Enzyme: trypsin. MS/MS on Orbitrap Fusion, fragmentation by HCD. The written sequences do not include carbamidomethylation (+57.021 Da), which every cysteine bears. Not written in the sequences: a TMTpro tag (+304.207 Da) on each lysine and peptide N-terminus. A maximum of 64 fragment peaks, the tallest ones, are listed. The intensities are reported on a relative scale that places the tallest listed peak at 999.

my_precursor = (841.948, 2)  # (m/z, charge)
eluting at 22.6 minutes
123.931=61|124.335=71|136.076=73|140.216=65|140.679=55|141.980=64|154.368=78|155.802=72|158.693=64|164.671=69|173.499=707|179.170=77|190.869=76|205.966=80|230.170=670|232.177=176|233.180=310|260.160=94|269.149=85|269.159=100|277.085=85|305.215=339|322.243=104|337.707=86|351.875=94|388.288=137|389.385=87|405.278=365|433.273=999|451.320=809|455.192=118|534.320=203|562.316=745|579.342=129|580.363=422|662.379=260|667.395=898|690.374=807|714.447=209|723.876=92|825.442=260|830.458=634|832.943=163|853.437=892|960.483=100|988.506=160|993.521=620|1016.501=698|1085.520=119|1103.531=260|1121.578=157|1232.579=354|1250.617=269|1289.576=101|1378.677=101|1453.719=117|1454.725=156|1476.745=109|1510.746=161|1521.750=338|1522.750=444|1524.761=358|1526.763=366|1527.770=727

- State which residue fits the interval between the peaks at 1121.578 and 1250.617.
  The distance between the peaks is 129.039, which fits the residue mass of glutamate (E), 129.043.

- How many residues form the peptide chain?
  It has 8 residues.

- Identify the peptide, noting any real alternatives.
  * QEQYYSEK (near certain)

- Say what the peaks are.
  451.320,y1
580.363,y2
667.395,y3
830.458,y4
993.521,y5
1121.578,y6
1250.617,y7
433.273,b1
562.316,b2
690.374,b3
853.437,b4
1016.501,b5
1103.531,b6
1232.579,b7
1085.520,b6-H2O
405.278,a1
534.320,a2
662.379,a3
825.442,a4
988.506,a5
832.943,prec-H2O++
455.192,internal-QYY
136.076,Y immonium
305.215,tag ion